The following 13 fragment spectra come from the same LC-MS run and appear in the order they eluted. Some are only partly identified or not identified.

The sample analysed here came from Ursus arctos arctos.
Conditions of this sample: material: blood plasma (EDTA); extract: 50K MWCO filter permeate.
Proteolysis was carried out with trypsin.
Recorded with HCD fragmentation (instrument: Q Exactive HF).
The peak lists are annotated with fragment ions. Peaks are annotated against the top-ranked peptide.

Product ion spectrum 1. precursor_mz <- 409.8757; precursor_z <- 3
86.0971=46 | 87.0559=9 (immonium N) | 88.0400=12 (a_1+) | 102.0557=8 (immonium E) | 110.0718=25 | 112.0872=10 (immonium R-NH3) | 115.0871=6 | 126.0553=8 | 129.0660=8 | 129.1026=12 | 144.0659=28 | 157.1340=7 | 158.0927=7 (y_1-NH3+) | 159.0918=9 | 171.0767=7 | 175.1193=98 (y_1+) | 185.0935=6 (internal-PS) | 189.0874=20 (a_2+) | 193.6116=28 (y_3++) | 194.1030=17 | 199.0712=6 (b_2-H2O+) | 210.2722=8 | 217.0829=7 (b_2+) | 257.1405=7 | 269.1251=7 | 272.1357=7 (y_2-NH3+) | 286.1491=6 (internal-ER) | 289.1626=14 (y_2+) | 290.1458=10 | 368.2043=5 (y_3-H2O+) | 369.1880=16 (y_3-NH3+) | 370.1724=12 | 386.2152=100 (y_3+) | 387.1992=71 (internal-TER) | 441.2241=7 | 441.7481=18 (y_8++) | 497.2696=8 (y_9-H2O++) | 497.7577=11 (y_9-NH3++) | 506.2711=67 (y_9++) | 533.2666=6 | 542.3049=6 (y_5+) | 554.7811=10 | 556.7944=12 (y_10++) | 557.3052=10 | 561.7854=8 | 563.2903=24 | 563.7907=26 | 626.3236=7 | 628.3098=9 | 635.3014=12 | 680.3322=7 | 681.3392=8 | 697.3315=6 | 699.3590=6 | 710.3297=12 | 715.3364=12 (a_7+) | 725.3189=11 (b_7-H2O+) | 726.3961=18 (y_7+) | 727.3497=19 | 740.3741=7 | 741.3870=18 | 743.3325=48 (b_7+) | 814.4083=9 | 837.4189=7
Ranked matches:
- DTERPSGVPNR [0.75]
- anything else [0.25]
Measured neutral mass: 1226.605 Da

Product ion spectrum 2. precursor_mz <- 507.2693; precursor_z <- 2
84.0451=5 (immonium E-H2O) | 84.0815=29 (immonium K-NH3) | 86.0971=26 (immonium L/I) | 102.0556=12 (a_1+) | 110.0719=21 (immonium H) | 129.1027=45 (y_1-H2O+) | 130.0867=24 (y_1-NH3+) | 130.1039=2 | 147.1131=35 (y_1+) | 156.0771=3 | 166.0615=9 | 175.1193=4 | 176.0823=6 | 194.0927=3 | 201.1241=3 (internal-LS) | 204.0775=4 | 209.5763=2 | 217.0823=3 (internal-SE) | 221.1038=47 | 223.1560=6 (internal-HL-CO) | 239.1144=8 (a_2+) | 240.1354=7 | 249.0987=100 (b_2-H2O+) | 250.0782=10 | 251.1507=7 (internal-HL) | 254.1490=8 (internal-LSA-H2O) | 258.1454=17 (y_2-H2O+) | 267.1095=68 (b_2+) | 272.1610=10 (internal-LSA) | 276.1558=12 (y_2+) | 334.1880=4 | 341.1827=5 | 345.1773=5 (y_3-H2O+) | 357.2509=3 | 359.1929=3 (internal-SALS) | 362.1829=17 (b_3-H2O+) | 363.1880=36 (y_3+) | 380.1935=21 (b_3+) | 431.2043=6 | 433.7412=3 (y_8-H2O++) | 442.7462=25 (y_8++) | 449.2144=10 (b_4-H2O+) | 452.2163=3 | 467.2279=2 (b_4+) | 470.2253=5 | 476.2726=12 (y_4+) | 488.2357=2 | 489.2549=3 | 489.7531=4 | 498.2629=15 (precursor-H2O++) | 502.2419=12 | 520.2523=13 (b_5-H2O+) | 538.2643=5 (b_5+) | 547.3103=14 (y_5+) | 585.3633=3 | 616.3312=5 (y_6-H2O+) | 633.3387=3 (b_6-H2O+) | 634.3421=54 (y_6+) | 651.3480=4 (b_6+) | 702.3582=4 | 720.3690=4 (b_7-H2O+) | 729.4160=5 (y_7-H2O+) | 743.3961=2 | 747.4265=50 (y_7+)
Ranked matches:
- EHLSALSEK [0.99]
Modifications: none
Calculated mass: 1012.5189 Da
Error: +5.0 ppm
Protein match: Apolipoprotein A-I (APOA1, A0A452S0P0)
Position in protein: 221-229
Measured neutral mass: 1012.524 Da

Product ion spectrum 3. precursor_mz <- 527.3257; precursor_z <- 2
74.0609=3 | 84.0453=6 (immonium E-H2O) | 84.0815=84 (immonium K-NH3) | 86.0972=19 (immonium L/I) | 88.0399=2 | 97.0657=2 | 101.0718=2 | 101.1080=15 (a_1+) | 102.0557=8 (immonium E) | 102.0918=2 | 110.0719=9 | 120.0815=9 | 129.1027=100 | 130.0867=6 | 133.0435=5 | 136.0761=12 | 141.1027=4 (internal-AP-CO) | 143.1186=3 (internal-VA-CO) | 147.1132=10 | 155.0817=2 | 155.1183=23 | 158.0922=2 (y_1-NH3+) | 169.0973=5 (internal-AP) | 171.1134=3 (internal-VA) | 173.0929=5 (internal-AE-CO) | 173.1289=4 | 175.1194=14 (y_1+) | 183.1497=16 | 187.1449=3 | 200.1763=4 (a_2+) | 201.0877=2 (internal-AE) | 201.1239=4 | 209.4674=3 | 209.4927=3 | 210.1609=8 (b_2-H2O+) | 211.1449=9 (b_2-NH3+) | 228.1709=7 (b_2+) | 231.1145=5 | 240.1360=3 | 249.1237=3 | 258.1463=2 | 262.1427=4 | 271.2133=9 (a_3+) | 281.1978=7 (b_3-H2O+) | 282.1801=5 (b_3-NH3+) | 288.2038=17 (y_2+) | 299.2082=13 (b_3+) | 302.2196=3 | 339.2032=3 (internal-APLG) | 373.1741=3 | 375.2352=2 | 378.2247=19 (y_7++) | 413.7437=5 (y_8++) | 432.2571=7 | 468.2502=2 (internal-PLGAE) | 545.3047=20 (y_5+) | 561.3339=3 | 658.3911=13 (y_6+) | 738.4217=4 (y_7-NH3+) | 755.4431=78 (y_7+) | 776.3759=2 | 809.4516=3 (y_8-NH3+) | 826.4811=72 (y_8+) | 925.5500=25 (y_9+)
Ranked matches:
- KVAPLGAELR [0.99]
Modifications: none
Calculated mass: 1052.6342 Da
Error: +2.5 ppm
Measured neutral mass: 1052.637 Da

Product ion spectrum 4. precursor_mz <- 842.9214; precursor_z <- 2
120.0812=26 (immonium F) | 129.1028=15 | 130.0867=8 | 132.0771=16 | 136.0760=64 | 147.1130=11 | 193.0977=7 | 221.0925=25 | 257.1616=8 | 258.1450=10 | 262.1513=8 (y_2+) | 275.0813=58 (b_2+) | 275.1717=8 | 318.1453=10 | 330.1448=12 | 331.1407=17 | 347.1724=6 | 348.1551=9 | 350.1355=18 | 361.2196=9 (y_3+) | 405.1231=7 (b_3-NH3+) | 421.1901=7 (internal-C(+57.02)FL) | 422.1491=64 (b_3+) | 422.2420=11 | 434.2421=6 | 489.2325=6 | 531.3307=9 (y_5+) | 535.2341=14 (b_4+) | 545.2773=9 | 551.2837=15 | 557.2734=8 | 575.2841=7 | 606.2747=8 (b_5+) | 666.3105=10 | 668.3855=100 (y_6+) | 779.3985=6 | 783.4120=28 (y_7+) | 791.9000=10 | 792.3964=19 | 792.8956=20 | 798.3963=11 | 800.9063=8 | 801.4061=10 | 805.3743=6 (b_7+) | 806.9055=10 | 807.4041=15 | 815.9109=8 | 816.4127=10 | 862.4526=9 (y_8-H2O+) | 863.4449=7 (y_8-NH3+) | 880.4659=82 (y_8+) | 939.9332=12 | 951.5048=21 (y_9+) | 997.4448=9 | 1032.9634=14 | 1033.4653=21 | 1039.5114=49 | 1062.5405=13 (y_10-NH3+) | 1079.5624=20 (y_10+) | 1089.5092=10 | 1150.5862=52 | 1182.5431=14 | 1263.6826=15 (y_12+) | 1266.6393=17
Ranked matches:
- NC(+57.02)FLAQAPN(+0.98)HAVVSR [0.90]
Modifications: carbamidomethylation on C2 and deamidation on N9
Calculated mass: 1683.8151 Da
Error: +7.8 ppm
Measured neutral mass: 1683.828 Da

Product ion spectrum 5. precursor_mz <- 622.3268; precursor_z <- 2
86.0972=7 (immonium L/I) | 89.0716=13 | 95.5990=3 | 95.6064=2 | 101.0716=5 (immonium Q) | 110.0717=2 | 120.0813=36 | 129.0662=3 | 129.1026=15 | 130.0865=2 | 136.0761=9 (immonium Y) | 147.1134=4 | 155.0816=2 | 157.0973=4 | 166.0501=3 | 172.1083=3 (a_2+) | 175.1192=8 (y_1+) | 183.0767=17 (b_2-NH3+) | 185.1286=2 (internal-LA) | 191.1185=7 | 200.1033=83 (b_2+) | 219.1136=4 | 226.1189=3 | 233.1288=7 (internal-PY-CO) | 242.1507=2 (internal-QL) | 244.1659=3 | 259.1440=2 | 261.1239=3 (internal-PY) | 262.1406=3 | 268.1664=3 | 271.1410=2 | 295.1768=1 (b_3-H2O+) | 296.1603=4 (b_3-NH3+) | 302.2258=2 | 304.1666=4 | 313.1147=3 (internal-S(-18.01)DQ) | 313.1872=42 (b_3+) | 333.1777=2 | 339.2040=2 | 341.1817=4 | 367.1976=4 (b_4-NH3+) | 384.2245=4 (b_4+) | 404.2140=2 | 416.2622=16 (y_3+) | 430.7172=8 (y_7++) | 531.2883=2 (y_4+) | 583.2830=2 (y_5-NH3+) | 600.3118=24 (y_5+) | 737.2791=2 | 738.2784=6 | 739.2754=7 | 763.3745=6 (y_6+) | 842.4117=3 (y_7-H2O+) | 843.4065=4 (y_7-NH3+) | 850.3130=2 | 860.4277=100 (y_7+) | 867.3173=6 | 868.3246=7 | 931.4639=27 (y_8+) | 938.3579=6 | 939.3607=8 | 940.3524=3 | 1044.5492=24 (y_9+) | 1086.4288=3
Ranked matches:
- AQLAPYS(-18.01)DQLR [0.85]
- anything else [0.15]
Modifications: dehydration on S7
Calculated mass: 1242.6357 Da
Error: +2.7 ppm
Protein match: Apolipoprotein A-I (APOA1, A0A452S0P0)
Position in protein: 184-194
Measured neutral mass: 1242.639 Da

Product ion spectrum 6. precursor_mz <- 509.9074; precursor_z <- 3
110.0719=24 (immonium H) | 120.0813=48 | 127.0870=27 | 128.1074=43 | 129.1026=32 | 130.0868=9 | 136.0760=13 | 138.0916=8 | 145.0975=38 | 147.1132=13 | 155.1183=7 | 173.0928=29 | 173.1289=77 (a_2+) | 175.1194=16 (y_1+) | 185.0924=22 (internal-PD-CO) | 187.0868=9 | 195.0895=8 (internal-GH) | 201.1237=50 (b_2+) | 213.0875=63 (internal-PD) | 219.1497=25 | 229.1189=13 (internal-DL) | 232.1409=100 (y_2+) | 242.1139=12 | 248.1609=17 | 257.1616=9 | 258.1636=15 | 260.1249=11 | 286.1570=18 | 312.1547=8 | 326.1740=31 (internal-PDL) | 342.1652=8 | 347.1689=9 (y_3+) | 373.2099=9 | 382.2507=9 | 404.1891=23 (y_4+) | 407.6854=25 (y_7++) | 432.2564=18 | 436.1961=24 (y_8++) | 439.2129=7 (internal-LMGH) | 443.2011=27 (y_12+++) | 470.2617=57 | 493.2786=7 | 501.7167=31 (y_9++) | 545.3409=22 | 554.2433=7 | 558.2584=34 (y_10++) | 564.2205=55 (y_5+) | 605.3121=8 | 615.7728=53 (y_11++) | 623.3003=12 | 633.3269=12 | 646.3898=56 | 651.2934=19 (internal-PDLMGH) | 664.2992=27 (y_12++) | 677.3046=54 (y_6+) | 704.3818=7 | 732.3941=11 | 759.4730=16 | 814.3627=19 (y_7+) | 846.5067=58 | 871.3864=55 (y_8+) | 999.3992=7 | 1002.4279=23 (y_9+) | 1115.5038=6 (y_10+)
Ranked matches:
- VTPDLMGHLC(+57.02)GN(+0.98)GR [0.99]
Modifications: carbamidomethylation on C10 and deamidation on N12
Calculated mass: 1526.6970 Da
Error: +2.2 ppm
Measured neutral mass: 1526.700 Da

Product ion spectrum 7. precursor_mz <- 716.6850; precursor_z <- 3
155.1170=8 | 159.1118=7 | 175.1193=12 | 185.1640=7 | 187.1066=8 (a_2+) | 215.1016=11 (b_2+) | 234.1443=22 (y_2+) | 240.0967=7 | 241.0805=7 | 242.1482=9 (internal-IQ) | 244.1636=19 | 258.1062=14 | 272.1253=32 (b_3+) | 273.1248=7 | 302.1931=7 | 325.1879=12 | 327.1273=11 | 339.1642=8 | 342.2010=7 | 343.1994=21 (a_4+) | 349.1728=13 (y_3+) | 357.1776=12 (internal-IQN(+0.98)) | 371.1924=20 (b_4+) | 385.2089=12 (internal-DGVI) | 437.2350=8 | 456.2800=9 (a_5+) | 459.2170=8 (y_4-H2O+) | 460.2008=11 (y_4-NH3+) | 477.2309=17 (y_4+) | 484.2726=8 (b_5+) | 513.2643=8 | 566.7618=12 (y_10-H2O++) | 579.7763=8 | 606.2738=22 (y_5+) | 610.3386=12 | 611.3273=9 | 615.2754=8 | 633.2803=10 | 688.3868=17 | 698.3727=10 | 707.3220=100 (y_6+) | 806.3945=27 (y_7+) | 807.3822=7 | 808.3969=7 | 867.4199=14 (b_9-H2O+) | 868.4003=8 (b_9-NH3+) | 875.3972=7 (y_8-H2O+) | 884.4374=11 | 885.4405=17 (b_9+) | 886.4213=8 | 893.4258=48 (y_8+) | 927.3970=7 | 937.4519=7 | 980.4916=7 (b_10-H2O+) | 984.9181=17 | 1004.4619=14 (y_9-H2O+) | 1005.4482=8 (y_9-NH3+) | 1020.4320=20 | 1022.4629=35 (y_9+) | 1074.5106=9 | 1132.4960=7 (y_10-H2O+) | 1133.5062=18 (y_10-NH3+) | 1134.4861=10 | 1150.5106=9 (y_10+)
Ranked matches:
- VDGVIQN(+0.98)TGIQESVTEQDSK [0.80]
- VDGVIQ(+0.98)NTGIQESVTEQDSK [0.15]
Same sequence; the site is what is uncertain.
Measured neutral mass: 2147.033 Da

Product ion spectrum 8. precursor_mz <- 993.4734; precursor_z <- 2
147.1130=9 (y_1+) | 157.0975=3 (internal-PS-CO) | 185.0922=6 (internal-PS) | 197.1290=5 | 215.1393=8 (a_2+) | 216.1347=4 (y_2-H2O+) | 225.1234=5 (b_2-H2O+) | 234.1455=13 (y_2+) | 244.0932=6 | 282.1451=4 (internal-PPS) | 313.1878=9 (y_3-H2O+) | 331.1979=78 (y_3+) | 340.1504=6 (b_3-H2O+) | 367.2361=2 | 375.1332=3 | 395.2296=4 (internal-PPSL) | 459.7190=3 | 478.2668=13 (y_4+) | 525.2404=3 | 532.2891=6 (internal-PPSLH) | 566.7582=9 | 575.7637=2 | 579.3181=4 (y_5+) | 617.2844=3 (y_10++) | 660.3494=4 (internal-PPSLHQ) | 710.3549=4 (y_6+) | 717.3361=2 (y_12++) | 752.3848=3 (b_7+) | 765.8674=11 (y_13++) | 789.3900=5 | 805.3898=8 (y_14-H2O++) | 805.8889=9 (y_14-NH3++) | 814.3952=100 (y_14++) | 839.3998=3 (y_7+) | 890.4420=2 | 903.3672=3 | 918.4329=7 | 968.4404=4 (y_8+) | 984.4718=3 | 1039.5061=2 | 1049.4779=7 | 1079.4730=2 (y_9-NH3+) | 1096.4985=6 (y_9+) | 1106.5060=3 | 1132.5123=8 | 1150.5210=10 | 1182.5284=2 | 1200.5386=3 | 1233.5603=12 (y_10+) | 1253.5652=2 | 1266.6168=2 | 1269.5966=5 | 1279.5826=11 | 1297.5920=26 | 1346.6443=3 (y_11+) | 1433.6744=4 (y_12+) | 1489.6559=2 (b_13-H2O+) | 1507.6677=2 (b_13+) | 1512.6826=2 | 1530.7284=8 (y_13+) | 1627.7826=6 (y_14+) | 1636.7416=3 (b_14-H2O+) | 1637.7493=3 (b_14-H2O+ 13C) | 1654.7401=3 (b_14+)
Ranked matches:
- EIDPPSLHQEEMTFPSK with an M+1 precursor [0.99]
Modifications: none
Calculated mass: 1983.9248 Da
Protein match: Extracellular matrix protein 1 (ECM1, A0A452T8Y8)
Position in protein: 78-94
Measured neutral mass: 1984.932 Da (M+1 peak)

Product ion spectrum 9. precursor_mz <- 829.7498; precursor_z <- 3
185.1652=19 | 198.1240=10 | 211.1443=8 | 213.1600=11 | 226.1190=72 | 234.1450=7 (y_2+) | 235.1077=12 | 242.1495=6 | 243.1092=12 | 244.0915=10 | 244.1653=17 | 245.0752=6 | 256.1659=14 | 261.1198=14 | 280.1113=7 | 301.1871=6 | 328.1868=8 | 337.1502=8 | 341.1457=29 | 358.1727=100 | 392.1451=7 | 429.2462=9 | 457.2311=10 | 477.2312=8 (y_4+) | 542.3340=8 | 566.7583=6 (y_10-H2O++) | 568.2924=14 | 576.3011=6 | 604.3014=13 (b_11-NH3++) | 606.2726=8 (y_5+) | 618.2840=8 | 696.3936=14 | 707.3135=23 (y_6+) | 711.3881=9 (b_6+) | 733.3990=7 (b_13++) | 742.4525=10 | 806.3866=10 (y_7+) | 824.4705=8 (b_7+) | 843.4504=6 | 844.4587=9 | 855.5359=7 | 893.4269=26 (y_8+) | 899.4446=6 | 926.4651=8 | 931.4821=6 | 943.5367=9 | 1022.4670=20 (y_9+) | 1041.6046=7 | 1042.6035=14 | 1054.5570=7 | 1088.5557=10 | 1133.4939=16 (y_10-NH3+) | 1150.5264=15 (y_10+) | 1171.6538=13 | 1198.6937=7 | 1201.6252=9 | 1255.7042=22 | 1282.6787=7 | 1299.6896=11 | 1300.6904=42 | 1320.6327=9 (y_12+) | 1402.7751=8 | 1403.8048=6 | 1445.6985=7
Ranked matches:
- (+26.02)-WKVDGVIQNTGIQESVTEQDSK [0.80]
- anything else [0.20]
Measured neutral mass: 2486.228 Da

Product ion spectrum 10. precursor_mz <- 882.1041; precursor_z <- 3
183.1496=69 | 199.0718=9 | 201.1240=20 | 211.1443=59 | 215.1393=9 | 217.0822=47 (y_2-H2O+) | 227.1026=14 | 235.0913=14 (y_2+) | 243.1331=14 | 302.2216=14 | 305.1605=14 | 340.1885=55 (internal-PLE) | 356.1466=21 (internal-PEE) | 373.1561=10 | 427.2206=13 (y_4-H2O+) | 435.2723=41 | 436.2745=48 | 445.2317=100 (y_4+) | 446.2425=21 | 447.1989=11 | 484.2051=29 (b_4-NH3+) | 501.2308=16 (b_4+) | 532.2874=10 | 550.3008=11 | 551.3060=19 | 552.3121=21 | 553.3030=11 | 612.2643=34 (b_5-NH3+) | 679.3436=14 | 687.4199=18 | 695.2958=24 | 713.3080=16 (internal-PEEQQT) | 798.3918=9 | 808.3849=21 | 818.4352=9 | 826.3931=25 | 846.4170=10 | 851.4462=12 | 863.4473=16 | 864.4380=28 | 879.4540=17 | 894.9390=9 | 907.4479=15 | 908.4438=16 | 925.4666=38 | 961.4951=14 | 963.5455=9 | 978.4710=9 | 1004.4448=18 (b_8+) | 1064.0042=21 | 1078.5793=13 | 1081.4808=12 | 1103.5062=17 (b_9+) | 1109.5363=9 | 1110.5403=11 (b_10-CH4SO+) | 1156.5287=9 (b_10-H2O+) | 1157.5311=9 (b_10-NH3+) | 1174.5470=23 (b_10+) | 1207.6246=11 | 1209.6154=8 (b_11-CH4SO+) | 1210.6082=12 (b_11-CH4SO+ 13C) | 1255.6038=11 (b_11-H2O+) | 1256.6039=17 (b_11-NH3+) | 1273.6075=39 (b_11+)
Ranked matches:
- EKENQDM(+15.99)LVAVPEEQQTLVPLES with an M+2 precursor [0.90]
Modifications: oxidation on M7
Calculated mass: 2641.2793 Da
Measured neutral mass: 2643.290 Da (M+2 peak)

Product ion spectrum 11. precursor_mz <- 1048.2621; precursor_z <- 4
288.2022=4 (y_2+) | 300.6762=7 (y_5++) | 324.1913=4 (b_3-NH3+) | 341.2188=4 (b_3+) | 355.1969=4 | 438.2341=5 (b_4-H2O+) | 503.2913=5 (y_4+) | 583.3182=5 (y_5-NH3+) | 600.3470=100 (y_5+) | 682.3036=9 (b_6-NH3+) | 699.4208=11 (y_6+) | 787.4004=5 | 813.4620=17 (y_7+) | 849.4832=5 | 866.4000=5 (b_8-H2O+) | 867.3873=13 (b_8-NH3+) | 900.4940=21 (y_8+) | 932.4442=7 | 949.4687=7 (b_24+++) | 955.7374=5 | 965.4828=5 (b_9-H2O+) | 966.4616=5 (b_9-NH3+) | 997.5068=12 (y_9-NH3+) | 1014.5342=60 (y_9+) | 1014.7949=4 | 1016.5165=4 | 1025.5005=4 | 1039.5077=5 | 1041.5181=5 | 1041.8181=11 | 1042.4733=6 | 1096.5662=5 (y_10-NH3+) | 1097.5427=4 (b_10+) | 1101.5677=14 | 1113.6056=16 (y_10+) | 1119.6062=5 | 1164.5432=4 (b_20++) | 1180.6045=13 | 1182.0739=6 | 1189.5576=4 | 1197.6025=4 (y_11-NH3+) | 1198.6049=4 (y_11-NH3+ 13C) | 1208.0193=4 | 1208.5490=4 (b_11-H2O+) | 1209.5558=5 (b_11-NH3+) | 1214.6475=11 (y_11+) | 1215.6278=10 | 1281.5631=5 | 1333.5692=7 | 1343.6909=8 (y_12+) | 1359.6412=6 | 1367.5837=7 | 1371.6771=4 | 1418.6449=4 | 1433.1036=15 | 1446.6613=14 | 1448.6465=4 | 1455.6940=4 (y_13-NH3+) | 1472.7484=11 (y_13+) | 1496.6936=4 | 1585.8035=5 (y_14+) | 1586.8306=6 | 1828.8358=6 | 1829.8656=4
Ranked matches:
- QVIDNENAVNEYSSELEKHQLYIEETVNSNVPTNLR with an M+1 precursor [0.30]
- QVIDNENAVN(+0.98)EYSSELEKHQLYIEETVNSNVPTNLR [0.15]
- QVIDNENAVNEYSSELEKHQ(+0.98)LYIEETVNSNVPTNLR [0.15]
- anything else [0.40]
Measured neutral mass: 4189.019 Da (M+1 peak)

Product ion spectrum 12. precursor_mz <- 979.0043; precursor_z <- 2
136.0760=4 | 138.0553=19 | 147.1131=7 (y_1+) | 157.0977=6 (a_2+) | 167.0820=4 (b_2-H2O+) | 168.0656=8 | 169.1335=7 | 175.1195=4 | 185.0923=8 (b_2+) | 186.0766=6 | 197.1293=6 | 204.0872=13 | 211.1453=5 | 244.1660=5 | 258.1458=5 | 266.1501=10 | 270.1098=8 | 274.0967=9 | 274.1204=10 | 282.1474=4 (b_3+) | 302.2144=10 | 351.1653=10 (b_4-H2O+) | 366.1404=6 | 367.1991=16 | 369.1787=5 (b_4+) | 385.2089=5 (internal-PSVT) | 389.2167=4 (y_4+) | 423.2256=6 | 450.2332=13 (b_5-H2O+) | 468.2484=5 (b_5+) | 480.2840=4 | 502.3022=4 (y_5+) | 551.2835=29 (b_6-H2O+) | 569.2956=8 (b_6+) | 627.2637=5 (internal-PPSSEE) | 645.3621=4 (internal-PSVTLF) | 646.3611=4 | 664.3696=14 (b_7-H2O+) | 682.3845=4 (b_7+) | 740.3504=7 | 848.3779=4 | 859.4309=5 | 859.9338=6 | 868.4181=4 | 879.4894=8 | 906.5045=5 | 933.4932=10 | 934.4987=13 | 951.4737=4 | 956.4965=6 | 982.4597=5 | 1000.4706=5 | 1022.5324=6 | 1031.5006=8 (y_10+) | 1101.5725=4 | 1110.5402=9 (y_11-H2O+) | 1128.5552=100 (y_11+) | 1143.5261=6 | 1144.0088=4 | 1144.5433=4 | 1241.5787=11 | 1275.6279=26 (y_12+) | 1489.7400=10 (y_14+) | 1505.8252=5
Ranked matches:
- (+26.02)-SAPSVTLFPPSSEELGANK [0.90]
Modifications: an acetaldehyde adduct on the N-terminus
Calculated mass: 1955.9840 Da
Error: +5.1 ppm
Measured neutral mass: 1955.994 Da

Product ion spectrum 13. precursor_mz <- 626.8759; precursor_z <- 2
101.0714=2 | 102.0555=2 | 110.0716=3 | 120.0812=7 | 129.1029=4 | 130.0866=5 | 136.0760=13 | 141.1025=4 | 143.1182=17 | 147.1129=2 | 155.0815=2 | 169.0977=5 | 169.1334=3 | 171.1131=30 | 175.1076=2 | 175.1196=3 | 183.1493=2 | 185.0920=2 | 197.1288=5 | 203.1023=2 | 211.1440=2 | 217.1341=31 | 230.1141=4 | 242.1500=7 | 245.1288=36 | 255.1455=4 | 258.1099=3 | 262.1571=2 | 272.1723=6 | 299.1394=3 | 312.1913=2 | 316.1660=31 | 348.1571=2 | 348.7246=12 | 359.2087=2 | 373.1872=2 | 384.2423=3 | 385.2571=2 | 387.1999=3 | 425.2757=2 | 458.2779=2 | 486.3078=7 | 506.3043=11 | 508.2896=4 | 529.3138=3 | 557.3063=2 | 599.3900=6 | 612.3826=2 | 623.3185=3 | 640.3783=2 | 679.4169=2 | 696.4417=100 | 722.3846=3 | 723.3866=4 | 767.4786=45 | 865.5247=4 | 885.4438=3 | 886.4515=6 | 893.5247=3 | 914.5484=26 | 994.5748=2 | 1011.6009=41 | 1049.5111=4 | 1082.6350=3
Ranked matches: none found
Measured neutral mass: 1251.737 Da